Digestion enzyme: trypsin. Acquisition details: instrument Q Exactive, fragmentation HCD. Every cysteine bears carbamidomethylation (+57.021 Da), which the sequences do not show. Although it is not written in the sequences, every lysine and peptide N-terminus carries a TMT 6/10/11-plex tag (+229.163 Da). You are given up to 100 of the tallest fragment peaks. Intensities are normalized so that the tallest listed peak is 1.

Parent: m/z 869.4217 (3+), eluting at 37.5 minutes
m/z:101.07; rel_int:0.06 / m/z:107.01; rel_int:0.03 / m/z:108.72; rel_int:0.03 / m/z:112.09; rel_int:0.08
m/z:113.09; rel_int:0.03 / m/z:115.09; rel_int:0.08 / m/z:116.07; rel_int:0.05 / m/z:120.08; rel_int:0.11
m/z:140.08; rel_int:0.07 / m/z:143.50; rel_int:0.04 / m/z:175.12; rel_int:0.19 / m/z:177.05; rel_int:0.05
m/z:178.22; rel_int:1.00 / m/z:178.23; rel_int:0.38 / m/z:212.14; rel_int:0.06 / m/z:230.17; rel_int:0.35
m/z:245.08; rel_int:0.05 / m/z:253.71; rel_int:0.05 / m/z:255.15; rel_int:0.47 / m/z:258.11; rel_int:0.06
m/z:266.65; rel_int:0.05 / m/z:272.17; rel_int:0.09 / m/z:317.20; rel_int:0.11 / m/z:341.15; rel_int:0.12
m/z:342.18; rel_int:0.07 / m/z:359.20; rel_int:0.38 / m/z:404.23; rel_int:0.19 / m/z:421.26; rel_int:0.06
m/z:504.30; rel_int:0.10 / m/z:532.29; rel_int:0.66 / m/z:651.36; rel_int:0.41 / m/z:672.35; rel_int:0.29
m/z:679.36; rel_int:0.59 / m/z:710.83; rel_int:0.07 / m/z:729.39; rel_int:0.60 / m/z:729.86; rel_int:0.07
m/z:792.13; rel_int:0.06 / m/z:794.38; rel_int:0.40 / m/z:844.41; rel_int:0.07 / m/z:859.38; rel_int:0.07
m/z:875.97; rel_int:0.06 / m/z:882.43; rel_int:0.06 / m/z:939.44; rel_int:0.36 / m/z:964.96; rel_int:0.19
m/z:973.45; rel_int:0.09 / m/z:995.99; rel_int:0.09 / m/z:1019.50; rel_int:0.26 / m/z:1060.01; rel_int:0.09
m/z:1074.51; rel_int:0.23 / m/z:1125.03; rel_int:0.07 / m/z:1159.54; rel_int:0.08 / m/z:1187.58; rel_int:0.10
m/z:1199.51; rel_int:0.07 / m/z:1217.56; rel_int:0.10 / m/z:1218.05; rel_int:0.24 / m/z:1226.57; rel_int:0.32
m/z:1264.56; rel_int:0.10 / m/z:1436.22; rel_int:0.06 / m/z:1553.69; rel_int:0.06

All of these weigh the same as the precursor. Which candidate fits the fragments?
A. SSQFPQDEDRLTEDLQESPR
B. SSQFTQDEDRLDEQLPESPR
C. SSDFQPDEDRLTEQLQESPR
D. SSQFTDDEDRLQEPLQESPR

A
Per candidate, the matched b and y ions number 19 for A, 8 for B, 10 for C and 11 for D.

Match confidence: very strong, 99%
Matched peaks:
b3+ 532.29
y6+ 729.39
b4+ 679.36
y2-NH3+ 255.15
a4+ 651.36
y13++ 794.38
y3+ 359.20
b14++ 939.44
intact tag 230.17
y11++ 672.35
b7+ 1019.50
y9+ 1074.51
y1+ 175.12
b2+ 404.23
internal PQD 341.15
imm(F) 120.08
b1+ 317.20
y10+ 1187.58
a3+ 504.30
y2+ 272.17
b16++ 1060.01
b15++ 995.99
y8+ 973.45
b18-NH3++ 1159.54
imm(R-NH3) 112.09
y3-NH3+ 342.18
y7+ 844.41
y12++ 729.86
internal QE 258.11
imm(Q) 101.07
internal DE 245.08